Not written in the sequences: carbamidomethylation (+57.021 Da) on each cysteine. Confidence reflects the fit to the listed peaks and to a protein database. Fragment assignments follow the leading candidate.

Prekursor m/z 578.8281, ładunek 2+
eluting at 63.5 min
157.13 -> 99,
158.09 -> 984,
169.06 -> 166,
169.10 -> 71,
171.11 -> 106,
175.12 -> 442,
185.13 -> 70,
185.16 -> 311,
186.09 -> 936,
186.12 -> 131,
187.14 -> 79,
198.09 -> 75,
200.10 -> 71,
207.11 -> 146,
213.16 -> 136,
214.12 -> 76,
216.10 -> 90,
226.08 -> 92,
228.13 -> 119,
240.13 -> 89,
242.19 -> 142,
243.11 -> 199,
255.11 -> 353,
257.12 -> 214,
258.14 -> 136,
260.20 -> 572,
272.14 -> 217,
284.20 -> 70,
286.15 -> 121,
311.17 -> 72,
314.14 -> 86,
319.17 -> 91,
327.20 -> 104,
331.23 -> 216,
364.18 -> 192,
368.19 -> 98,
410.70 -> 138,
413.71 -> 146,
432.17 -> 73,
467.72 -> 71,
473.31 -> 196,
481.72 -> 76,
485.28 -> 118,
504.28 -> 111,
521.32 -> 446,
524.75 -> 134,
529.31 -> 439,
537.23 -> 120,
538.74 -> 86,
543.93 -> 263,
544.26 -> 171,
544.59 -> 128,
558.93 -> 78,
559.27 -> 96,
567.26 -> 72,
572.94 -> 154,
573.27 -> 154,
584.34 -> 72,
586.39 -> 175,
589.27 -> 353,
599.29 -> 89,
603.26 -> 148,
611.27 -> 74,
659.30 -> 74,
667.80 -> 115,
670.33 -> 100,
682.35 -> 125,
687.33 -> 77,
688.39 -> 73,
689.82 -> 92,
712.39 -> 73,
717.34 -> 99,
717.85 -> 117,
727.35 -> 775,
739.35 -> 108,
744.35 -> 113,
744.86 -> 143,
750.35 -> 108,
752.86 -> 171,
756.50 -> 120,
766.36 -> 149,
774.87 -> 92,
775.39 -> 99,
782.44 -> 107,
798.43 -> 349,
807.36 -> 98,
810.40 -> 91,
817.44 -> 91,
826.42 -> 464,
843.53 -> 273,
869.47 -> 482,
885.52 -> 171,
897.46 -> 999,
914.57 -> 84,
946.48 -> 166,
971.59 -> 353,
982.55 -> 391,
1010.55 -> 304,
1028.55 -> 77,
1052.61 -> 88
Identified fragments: 228.13 (int VAG), 242.19 (y2-H2O), 255.11 (b2-NH3), 260.20 (y2), 272.14 (b2), 284.20 (int VAL), 327.20 (int VAGV), 331.23 (y3), 364.18 (b7²⁺), 413.71 (b8²⁺), 521.32 (y10²⁺), 599.29 (b5), 670.33 (b6), 727.35 (b7), 798.43 (a8), 826.42 (b8), 869.47 (a9), 885.52 (y9), 897.46 (b9), 982.55 (a10), 1010.55 (b10)
Putative peptide: DRPMVAGVALK
Estimated confidence: 0.99
Close rivals: none
Modifications: none
Chemical formula: C50H89N15O14S
Explained intensity: 36%
Bonds covered: 8 of 10
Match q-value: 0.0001
Source protein: ABC transporter, permease protein (SPO1496, Q5LTB8)
Organism: Ruegeria pomeroyi
Observed mass: 1155.642 Da
Stretches of unproven order: P3-V5

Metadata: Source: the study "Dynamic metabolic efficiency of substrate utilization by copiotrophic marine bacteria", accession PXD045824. Species listed for the study: Alteromonas macleodii and Ruegeria pomeroyi DSS-3. Recorded for this sample: strain: DSS-3; material: cells; medium: acetate. The proteins underwent trypsin digestion. Data were collected on Orbitrap Fusion.